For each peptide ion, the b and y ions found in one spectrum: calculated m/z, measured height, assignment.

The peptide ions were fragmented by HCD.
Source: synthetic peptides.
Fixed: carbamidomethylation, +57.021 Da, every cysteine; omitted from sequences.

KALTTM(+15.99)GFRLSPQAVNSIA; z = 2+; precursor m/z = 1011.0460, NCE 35
200.139 24 b2
203.139 24 y2
313.223 43 b3
414.271 17 b4
515.319 11 b5
611.834 9 b11^2+
660.361 12 b12^2+
724.390 76 b13^2+
759.909 100 b14^2+
799.431 15 y8
809.443 38 b15^2+
866.464 56 b16^2+
909.980 21 b17^2+
1022.545 10 b9
1135.629 8 b10
1222.661 25 b11
1359.738 16 y13

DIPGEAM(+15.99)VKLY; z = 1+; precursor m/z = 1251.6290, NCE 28
423.260 14 y3
512.235 2 b5
522.329 7 y4
583.272 6 b6
669.364 9 y5
730.308 20 b7
740.401 12 y6
829.376 32 b8
926.465 2 y8
957.471 11 b9
1023.518 100 y9
1070.555 74 b10
1136.602 18 y10

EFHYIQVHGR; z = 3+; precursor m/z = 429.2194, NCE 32
175.119 29 y1
185.103 38 y3^2+
232.140 55 y2
234.638 5 y4^2+
298.667 4 y5^2+
355.209 7 y6^2+
369.199 100 y3
436.741 7 y7^2+
468.268 39 y4
505.270 12 y8^2+
527.759 1 b8^2+
577.241 15 b4
596.326 23 y5
690.325 12 b5
709.410 19 y6
818.383 3 b6
872.474 13 y7

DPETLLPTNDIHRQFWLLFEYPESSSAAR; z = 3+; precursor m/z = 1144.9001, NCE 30
175.119 20 y1
213.087 26 b2
342.130 33 b3
402.696 5 y8^2+
404.225 3 y4
443.177 52 b4
484.228 5 y9^2+
556.261 59 b5
578.289 24 y6
669.345 36 b6
707.332 4 y7
804.385 57 y8
815.913 5 b14^2+
889.447 5 b15^2+
967.448 42 y9
982.487 6 b16^2+
1039.029 10 b17^2+
1044.021 5 y17^2+
1096.491 24 y10
1112.550 9 y18^2+
1169.092 19 y19^2+
1169.105 19 b19^2+
1226.606 7 y20^2+
1243.559 32 y11
1334.151 4 y22^2+
1356.643 24 y12
1382.677 100 y23^2+
1439.220 15 y24^2+
1469.727 8 y13
1471.722 5 b24^2+
1495.762 8 y25^2+
1546.285 5 y26^2+